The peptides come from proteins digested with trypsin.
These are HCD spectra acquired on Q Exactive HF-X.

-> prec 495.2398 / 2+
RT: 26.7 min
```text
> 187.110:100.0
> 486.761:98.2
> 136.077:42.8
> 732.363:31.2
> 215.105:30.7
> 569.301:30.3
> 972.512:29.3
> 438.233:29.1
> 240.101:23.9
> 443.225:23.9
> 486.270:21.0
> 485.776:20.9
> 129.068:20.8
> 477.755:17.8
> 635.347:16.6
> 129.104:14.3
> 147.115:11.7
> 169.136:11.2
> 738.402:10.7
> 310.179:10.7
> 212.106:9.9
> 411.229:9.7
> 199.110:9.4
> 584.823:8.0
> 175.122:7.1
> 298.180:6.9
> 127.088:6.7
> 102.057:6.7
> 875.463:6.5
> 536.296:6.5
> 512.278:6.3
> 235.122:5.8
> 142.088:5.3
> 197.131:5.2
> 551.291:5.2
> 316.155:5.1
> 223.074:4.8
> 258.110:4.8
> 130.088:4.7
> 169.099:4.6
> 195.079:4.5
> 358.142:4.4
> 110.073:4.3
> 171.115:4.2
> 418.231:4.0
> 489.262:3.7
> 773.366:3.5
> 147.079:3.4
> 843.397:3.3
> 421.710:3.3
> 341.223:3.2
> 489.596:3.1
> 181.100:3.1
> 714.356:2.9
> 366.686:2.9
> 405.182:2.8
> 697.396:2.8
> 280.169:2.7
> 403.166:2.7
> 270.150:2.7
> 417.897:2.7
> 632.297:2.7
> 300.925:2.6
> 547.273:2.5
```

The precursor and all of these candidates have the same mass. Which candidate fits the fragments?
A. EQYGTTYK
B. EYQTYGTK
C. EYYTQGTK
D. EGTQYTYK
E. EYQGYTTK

(A)
b and y ion matches: 8 for A, 2 for B, 1 for C, 3 for D and 3 for E.

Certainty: near certain
Labelled peaks: a1+ (102.057) | y1-H2O+ (129.104) | y1-NH3+ (130.088) | immonium Y (136.077) | y1+ (147.115) | b2-H2O+ (240.101) | b2+ (258.110) | y2+ (310.179) | y6++ (366.686) | b3-H2O+ (403.166) | y3+ (411.229) | y7-H2O++ (421.710) | y4+ (512.278) | y5-H2O+ (551.291) | y5+ (569.301) | y6-H2O+ (714.356) | y6+ (732.363) | y7-NH3+ (843.397)